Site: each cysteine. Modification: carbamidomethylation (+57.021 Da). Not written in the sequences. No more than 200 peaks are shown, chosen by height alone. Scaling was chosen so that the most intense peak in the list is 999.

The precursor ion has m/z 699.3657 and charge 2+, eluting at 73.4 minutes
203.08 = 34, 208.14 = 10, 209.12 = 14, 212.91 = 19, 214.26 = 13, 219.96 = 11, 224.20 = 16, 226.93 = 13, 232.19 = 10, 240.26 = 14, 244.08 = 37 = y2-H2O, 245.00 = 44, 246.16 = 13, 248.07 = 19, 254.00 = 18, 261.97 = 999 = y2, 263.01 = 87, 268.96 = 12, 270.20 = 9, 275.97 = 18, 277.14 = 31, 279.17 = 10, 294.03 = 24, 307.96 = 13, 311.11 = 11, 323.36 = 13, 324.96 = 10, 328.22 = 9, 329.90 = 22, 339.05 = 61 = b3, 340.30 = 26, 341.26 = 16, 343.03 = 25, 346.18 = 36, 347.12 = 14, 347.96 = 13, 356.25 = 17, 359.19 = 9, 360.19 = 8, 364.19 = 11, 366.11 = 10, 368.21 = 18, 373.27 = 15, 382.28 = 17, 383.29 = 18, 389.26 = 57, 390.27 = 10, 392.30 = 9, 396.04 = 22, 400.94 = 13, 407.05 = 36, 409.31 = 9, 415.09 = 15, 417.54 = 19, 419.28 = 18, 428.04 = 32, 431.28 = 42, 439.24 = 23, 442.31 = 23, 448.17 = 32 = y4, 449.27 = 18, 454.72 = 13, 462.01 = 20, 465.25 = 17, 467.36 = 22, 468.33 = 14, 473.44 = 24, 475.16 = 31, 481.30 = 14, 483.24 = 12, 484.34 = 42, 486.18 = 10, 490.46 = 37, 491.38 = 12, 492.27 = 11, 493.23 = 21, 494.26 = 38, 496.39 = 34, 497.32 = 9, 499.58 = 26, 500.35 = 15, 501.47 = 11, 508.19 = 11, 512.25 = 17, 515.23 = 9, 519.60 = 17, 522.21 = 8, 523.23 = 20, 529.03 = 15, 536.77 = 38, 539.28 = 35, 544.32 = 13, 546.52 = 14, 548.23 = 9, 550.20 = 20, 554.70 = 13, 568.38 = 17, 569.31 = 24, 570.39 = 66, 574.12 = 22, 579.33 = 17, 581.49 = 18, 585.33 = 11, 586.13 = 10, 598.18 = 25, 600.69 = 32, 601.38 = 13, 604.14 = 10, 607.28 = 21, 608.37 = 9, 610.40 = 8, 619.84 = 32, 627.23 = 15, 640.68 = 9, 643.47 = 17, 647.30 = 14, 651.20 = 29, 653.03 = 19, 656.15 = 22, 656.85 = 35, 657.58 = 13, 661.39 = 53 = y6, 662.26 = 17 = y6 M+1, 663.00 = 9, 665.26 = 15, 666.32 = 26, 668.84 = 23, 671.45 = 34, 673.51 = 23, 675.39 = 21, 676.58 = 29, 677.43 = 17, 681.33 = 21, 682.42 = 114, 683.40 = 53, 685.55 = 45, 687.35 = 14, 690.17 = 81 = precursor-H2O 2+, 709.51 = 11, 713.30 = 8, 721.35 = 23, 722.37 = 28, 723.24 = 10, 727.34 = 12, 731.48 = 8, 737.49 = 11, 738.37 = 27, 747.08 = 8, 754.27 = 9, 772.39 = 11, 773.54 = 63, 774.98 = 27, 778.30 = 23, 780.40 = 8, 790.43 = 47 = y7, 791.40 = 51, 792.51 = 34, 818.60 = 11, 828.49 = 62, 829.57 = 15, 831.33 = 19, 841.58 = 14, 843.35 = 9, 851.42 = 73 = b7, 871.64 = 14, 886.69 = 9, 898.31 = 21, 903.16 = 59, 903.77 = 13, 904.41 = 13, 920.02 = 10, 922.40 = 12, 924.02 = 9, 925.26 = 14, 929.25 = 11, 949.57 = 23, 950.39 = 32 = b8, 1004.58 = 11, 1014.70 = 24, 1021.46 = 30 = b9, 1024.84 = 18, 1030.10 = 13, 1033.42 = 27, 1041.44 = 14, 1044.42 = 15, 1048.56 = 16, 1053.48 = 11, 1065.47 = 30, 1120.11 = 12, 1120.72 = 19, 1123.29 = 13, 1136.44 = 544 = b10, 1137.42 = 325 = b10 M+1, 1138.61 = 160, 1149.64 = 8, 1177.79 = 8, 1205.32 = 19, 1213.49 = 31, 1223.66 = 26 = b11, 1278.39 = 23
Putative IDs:
  (pyro)-QNLLRENVADSR 0.99
Modified residues: cyclisation to pyroglutamate on the N-terminus
Formula: C57H96N20O21
Theoretical neutral mass: 1396.7059 Da
Bonds covered: 8 of 11
Taxon: Escherichia coli
Residues the ladder does not order: Q1-L3, L4-R5

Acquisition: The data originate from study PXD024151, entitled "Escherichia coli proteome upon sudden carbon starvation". The biological source of the sample is Escherichia coli. Recorded for this sample: material: cells. Digestion: trypsin. Recorded with CID fragmentation (instrument: LTQ Orbitrap Elite). Fragments were measured at unit resolution, so match them within 0.5 m/z.